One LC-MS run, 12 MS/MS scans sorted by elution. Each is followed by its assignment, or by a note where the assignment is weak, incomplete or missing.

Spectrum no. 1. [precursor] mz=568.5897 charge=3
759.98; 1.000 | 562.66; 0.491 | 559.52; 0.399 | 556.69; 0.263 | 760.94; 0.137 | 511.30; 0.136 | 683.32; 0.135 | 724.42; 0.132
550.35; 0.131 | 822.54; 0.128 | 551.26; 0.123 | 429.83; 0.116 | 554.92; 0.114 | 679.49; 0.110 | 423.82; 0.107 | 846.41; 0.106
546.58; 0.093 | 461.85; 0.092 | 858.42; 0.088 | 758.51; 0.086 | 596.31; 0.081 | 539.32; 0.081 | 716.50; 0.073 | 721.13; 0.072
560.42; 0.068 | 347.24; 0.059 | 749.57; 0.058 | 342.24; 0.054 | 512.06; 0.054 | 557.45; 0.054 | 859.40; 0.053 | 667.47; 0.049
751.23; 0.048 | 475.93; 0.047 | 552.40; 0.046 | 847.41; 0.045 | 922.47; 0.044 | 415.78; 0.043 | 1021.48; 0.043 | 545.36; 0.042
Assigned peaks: no ion series assigned
Plausible peptides: not identified

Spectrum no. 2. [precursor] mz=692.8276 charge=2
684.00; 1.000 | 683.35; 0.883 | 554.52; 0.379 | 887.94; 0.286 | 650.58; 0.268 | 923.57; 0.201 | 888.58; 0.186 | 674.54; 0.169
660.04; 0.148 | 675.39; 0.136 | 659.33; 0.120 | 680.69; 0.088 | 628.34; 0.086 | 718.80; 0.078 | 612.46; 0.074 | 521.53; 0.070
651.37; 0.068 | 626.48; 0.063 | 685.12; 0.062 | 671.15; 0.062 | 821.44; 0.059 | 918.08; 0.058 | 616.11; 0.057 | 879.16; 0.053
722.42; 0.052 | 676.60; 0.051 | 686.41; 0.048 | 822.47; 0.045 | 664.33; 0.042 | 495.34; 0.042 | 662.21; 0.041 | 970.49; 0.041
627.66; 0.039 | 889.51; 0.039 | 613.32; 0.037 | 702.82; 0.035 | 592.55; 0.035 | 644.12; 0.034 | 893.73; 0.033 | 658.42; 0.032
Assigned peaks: 495.34 y5 | 660.04 b5 | 722.42 y7 | 821.44 y8
Plausible peptides:
1. EFHM[Oxidation]VQVSSSSK selected as M+3, 45%

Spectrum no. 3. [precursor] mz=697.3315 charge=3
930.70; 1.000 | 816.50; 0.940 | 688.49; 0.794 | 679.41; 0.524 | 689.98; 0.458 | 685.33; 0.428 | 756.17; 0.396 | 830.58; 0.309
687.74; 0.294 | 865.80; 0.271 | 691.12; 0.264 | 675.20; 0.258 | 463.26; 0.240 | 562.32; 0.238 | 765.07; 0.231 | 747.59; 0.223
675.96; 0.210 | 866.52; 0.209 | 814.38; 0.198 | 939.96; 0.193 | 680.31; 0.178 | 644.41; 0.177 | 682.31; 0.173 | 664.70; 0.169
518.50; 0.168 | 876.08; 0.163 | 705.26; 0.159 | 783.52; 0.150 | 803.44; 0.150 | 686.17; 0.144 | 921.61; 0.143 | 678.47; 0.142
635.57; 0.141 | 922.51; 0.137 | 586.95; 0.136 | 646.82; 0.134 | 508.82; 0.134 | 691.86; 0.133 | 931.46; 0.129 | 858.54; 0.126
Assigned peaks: 463.26 y4 | 562.32 y5 | 756.17 y13^2 | 803.44 y7
Plausible peptides:
1. TEEAM[Oxidation]LNQHSQLQVSSNR selected as M+2, 80%

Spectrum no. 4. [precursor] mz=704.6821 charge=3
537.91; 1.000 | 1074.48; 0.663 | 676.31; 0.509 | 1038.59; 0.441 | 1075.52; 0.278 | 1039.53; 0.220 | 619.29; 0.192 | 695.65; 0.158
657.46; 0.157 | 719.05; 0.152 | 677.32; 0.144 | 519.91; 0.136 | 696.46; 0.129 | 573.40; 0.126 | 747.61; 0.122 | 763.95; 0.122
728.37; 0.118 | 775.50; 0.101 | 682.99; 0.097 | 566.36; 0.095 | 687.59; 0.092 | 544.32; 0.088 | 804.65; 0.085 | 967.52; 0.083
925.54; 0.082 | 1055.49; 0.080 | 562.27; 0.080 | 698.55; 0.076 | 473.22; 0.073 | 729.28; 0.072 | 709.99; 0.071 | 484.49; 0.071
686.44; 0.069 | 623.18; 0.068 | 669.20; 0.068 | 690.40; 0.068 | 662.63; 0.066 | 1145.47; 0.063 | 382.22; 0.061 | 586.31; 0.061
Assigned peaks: 484.49 b10^2 | 519.91 b11^2 | 537.91 y12^2 | 544.32 y6-18 | 562.27 y6 | 573.40 y13^2 | 586.31 b6 | 619.29 y7 | 657.46 b7 | 669.20 b14^2 | 676.31 y8 | 677.32 y8 13C | 709.99 b15-18^2 | 719.05 b15^2 | 728.37 y16^2 | 747.61 b16^2 | 763.95 y17^2 | 775.50 y9 | 804.65 b18^2 | 967.52 b10 | 1038.59 b11 | 1039.53 b11 13C | 1074.48 y12 | 1075.52 y12 13C | 1145.47 y13
Plausible peptides:
1. IKTDGAAPNVAPSDVGGGGGTN[Deamidated]R, 40%

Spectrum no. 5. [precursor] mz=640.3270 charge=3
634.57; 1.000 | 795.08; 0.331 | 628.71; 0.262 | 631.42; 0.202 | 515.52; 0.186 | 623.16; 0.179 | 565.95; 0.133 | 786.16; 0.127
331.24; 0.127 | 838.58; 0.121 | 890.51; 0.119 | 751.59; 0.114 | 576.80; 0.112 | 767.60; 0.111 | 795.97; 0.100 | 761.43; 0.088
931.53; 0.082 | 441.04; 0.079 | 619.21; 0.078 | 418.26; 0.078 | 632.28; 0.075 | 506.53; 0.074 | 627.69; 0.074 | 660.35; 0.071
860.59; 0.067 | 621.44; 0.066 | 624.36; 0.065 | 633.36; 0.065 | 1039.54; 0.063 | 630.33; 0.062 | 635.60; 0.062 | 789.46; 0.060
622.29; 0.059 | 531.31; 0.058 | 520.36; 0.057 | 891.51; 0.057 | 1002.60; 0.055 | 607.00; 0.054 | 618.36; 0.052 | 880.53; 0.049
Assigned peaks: 331.24 y3 | 418.26 y4 | 531.31 y5 | 660.35 y6 | 789.46 y7 | 880.53 b8 | 890.51 y8 | 891.51 y8 13C
Plausible peptides:
1. SERPPTVLM[Oxidation]TEELSSPK selected as M+2, 90%
Theoretical neutral mass: 1915.9561 Da
Explained intensity: 13%
Order taken from the database: S1-L8, S15-K17

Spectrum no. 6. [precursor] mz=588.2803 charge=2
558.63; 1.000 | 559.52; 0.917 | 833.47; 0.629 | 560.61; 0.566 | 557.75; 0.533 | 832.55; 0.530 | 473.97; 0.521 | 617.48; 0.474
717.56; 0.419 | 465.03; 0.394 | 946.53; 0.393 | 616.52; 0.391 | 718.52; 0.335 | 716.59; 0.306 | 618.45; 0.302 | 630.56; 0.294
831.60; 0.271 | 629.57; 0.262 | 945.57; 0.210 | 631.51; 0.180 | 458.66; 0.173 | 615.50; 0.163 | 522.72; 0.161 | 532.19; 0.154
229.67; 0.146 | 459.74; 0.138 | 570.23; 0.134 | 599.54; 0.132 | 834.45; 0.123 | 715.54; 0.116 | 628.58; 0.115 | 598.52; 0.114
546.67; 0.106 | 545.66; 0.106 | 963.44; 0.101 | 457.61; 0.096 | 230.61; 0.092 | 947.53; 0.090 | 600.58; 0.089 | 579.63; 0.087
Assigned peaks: no ion series assigned
Plausible peptides: no reliable match

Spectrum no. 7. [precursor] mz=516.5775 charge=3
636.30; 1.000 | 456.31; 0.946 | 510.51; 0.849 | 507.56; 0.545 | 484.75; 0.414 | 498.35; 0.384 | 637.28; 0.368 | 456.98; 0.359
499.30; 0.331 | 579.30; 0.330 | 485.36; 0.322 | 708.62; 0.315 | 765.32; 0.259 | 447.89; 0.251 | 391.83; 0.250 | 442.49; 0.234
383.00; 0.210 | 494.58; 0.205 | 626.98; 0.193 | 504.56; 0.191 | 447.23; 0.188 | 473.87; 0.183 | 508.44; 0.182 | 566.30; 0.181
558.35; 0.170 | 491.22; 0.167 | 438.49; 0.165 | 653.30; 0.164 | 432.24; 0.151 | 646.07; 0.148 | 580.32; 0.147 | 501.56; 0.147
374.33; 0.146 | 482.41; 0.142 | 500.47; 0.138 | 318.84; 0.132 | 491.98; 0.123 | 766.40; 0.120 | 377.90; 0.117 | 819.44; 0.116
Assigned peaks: 391.83 b7^2 | 447.89 y7^2 | 473.87 y12^3 | 498.35 y8^2 | 510.51 prec-18^3 | 653.30 b6 | 765.32 y6 | 766.40 y6 13C
Plausible peptides:
1. KAQSHTEQSM[Oxidation]VER selected as M+1, 25%
2. FYDPMAGSVFLDGK selected as M+1, 10%
3. KAQ[Deamidated]SHTEQSM[Oxidation]VER, 10%
4. KAQSHTEQ[Deamidated]SM[Oxidation]VER, 5%

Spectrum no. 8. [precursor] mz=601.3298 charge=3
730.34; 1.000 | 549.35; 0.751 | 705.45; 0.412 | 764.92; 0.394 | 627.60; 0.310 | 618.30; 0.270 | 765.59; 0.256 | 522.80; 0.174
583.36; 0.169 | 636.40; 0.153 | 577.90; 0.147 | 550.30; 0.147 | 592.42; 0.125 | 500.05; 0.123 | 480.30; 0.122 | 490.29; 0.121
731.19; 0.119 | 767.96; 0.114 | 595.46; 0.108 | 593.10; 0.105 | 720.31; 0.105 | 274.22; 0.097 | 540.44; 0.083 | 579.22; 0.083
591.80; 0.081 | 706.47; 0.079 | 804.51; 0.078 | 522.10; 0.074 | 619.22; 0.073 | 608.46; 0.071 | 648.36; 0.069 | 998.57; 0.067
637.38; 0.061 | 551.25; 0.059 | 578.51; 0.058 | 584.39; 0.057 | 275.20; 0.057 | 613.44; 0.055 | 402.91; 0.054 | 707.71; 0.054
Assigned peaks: 274.22 b2 | 490.29 b4 | 500.05 b9^2 | 540.44 b10-18^2 | 549.35 b10^2 | 577.90 b11^2 | 591.80 y12^2 | 618.30 b5 | 619.22 b5 13C | 627.60 b12^2 | 998.57 b9
Plausible peptides:
1. SWDTKPGLLVGVPGM[Oxidation]VK selected as M+2, 80%
2. SWDTKPGLLVGVP[Oxidation]GMVK selected as M+2, 15%
The peaks do not settle the modification site.

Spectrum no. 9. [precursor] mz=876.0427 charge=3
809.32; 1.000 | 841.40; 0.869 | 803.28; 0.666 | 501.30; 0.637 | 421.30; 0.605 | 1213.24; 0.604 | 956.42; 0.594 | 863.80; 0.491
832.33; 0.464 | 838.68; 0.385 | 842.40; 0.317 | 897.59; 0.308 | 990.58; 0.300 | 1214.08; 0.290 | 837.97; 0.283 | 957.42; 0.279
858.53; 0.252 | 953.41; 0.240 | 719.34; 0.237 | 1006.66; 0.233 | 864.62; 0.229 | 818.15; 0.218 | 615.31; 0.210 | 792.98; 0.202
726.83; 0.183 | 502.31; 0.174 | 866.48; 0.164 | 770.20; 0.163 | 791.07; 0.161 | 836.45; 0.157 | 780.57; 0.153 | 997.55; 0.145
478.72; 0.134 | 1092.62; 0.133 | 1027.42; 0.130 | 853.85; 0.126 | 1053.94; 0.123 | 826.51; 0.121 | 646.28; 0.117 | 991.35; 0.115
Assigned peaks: 858.53 b20^2 | 866.48 b10 | 953.41 b11 | 997.55 y10
Plausible peptides:
1. GTGGSNYGGDSSGRSGGSSSSSSRGSSSR selected as M+1, 60%

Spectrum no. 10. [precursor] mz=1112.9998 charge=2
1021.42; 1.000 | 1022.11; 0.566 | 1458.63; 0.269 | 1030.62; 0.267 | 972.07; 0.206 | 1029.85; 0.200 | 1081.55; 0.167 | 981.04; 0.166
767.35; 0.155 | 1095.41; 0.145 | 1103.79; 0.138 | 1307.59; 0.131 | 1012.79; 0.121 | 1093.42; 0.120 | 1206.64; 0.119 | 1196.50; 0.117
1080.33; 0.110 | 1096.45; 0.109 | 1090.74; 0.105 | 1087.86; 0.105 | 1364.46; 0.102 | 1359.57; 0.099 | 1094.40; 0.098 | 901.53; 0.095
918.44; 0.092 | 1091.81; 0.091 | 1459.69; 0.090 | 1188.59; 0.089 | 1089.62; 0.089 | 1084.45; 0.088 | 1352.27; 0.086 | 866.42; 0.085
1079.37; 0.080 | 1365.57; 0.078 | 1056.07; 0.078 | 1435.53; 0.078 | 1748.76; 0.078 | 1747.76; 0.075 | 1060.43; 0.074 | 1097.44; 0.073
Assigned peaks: 767.35 y7 | 866.42 y8 | 901.53 b8-17 | 918.44 b8 | 1081.55 b9 | 1196.50 b10 | 1307.59 y11 | 1359.57 b11 | 1458.63 b12 | 1459.69 b12 13C
Plausible peptides:
1. LIDNFEGEYDYVTNEGTVF, 90%
Theoretical neutral mass: 2223.9848 Da
Explained intensity: 22%
Peptide ends: one end was not made by the enzyme
Order taken from the database: L1-E8, T13-F19

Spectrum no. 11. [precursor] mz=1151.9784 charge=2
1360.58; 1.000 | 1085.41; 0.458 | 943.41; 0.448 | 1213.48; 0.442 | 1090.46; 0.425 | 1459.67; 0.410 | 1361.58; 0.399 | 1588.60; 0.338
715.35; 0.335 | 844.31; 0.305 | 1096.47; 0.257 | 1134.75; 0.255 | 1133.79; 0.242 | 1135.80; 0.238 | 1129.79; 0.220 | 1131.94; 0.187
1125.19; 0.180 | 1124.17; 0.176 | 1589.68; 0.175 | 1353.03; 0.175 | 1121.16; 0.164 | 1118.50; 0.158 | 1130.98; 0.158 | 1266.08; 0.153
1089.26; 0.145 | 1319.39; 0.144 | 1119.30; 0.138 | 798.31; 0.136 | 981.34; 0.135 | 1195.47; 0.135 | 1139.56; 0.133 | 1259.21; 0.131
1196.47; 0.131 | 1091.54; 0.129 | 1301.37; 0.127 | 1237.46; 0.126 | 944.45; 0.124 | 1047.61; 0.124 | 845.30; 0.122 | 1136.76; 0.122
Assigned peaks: 715.35 b6 | 798.31 y6 | 844.31 b7 | 845.30 b7 13C | 943.41 b8 | 944.45 b8 13C | 1085.41 y8 | 1090.46 b9 | 1091.54 b9 13C | 1195.47 y9-18 | 1213.48 y9 | 1360.58 y10 | 1361.58 y10 13C | 1459.67 y11 | 1588.60 y12 | 1589.68 y12 13C
Plausible peptides:
1. VM[Oxidation]VAC[Trioxidation]FEVFQTWDDEYEK, 35%

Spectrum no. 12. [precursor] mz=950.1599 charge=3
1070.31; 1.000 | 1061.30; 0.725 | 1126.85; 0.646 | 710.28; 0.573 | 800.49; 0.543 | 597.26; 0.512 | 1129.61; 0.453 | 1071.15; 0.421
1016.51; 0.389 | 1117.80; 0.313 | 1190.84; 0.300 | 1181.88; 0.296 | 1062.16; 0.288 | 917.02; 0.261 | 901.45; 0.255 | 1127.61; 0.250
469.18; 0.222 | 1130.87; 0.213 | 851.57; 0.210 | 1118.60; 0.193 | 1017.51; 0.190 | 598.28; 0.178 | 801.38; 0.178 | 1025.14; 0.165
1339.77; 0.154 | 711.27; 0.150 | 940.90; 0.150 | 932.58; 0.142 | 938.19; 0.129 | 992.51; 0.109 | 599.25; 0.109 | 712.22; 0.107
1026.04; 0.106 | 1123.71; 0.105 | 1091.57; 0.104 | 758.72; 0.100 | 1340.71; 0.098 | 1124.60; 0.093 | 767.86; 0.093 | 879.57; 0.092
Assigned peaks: 469.18 b4 | 597.26 b5 | 598.28 b5 13C | 710.28 b6 | 711.27 b6 13C | 758.72 y15^2 or b14-18^2 | 767.86 b14^2 | 800.49 y8 | 801.38 y8 13C | 851.57 b16-18^2 | 879.57 y17^2 | 901.45 y9 | 917.02 b17^2 | 992.51 b9 | 1016.51 y10 | 1017.51 y10 13C | 1025.14 b19^2 | 1070.31 y21^2 | 1091.57 b10 | 1117.80 y22-18^2 | 1126.85 y22^2 | 1129.61 y11 | 1181.88 y23-18^2 | 1190.84 y23^2
Plausible peptides:
1. FVC[Trioxidation]AQLPNAVLESISVIDTPGILSGEK, 35%

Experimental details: The sample derives from Mus musculus. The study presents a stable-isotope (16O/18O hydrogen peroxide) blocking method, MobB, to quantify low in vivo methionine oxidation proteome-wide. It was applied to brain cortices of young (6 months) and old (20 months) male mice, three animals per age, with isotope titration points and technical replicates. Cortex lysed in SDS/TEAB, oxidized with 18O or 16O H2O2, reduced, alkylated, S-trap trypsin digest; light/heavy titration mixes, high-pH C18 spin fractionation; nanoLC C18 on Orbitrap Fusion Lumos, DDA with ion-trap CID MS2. Sample conditions: strain: C57BL/6; material: brain cortex. The protease used was trypsin. Instrument = Orbitrap Fusion Lumos; fragmentation = CID. Fragment tolerance: 0.5 m/z.